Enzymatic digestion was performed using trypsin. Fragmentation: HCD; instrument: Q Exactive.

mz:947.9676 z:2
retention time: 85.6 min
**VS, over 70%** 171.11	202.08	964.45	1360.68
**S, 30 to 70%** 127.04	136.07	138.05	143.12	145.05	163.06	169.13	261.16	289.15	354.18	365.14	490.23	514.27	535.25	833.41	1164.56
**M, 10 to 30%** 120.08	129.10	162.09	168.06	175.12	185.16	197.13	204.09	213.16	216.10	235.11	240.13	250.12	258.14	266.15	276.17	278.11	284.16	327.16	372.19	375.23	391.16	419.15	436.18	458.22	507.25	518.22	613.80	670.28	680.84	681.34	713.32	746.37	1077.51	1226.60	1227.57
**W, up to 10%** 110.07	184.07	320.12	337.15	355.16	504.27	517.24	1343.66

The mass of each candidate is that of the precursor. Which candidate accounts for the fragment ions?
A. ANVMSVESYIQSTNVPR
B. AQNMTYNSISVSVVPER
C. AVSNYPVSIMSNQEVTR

Choose C, AVSNYPVSIMSNQEVTR. A count of matched b and y ions gives 1 for A, 1 for B and 14 for C.

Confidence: almost certain
Peak annotations:
175.12 y1
276.17 y2
375.23 y3
504.27 y4
746.37 y6
833.41 y7
964.45 y8
1164.56 y10
1360.68 y12
680.84 y12++
171.11 b2
258.14 b3
372.19 b4
535.25 b5
1343.66 y12-NH3
240.13 b3-H2O
354.18 b4-H2O
355.16 b4-NH3
517.24 b5-H2O
518.22 b5-NH3
143.12 a2
507.25 a5
169.13 int(PV-CO)
184.07 int(SN-H2O)
197.13 int(PV)
202.08 int(SN)
250.12 int(NY-CO)
266.15 int(PVS-H2O)
278.11 int(NY)
284.16 int(PVS)
365.14 int(SNY)
458.22 int(QEVT)
136.07 imm Y
681.34 y12++ M+1